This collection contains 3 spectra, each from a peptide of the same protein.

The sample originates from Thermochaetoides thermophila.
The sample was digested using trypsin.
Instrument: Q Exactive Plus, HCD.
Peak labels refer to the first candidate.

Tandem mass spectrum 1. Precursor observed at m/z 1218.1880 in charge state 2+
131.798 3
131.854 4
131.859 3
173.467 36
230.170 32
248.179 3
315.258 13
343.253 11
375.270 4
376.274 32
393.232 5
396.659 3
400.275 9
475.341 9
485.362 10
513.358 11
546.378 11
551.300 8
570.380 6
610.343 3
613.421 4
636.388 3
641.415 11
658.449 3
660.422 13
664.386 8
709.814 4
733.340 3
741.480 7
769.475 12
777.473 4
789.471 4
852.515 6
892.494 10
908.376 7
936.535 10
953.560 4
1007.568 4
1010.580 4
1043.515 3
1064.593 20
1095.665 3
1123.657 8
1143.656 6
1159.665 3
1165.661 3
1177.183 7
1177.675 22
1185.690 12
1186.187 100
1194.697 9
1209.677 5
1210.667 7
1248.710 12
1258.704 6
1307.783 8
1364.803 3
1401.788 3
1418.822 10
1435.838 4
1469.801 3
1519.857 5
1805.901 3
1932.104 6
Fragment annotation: 376.274 -> y1, 475.341 -> y2, 546.378 -> y3, 660.422 -> y4, 789.471 -> y5, 936.535 -> y6, 1007.568 -> y7, 1064.593 -> y8, 1177.675 -> y9, 1248.710 -> y10, 1418.822 -> y12, 1519.857 -> y13, 343.253 -> b1, 400.275 -> b2, 513.358 -> b3, 570.380 -> b4, 641.415 -> b5, 769.475 -> b6, 1258.704 -> b11, 1159.665 -> y9-H2O, 1401.788 -> y12-NH3, 852.515 -> b7-CH4SO, 953.560 -> b8-CH4SO, 1010.580 -> b9-CH4SO, 1123.657 -> b10-CH4SO, 1194.697 -> b11-CH4SO, 1307.783 -> b12-CH4SO, 1364.803 -> b13-CH4SO, 1435.838 -> b14-CH4SO, 315.258 -> a1, 485.362 -> a3, 613.421 -> a5, 741.480 -> a6, 1186.187 -> parent-CH4SO++, 1209.677 -> parent-NH3++, 230.170 -> cleaved tag
Match: [TMT6plex]-IGIGAQM[Oxidation]TGLALGAFENAVK[TMT6plex] (0.99)

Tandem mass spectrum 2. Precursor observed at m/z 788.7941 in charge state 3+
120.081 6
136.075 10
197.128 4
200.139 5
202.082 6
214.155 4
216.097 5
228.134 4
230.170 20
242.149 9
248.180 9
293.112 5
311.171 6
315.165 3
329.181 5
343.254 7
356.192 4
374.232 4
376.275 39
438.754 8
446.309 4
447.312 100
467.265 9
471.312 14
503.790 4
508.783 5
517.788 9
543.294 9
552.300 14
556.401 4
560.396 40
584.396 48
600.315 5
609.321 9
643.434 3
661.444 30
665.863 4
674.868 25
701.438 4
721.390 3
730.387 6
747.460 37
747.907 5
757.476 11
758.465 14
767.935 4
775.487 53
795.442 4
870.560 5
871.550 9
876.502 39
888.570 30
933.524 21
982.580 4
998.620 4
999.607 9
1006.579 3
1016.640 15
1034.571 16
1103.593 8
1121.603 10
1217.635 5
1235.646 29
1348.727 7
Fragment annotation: 376.275 -> y1, 447.312 -> y2, 560.396 -> y3, 661.444 -> y4, 775.487 -> y5, 888.570 -> y6, 343.254 -> b1, 471.312 -> b3, 584.396 -> b4, 747.460 -> b5, 876.502 -> b6, 933.524 -> b7, 1034.571 -> b8, 1121.603 -> b9, 1235.646 -> b10, 1348.727 -> b11, 643.434 -> y4-H2O, 757.476 -> y5-H2O, 758.465 -> y5-NH3, 870.560 -> y6-H2O, 871.550 -> y6-NH3, 998.620 -> y7-H2O, 999.607 -> y7-NH3, 1103.593 -> b9-H2O, 1217.635 -> b10-H2O, 556.401 -> a4, 1006.579 -> a8, 200.139 -> NI-CO internal, 202.082 -> SN internal, 214.155 -> IQ-CO internal, 216.097 -> NT internal, 228.134 -> NI internal, 242.149 -> IQ internal, 293.112 -> YE internal, 311.171 -> LNT-H2O internal, 315.165 -> SNI internal, 329.181 -> LNT internal, 356.192 -> NIQ internal, 136.075 -> immonium Y, 230.170 -> cleaved tag
Match: [TMT6plex]-IGAIYEGTSNIQLNTIAK[TMT6plex] (0.90)

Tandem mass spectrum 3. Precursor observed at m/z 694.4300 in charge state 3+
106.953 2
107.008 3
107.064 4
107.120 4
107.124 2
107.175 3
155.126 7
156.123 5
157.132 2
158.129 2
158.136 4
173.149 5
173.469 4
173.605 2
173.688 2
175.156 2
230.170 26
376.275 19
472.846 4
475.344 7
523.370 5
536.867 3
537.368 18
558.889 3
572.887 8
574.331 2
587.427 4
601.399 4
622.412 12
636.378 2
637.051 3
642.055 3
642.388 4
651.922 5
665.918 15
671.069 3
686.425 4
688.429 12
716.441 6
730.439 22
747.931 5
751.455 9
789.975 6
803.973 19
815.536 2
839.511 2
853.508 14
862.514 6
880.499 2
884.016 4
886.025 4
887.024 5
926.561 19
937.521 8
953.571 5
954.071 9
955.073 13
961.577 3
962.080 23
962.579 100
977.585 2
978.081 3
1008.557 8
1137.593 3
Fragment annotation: 376.275 -> y1, 475.344 -> y2, 622.412 -> y3, 751.455 -> y4, 880.499 -> y5, 937.521 -> y6, 1008.557 -> y7, 1137.593 -> y8, 747.931 -> y9++, 587.427 -> b1, 472.846 -> b2++, 537.368 -> b3++, 572.887 -> b4++, 601.399 -> b5++, 665.918 -> b6++, 730.439 -> b7++, 803.973 -> b8++, 853.508 -> b9++, 688.429 -> parent-H2O+++, 230.170 -> cleaved tag
Match: [TMT6plex]-K[TMT6plex]K[TMT6plex]EAGEEFVK[TMT6plex] (0.99)

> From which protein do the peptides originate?
Short/branched chain specific acyl-CoA dehydrogenase, mitochondrial (CTHT_0037110, G0S7P9, Chaetomium thermophilum).

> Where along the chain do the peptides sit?
IGIGAQMTGLALGAFENAVK (296-315), KKEAGEEFVK (358-367), IGAIYEGTSNIQLNTIAK (411-428).

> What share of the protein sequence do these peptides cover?
48 of 436 residues covered (11%).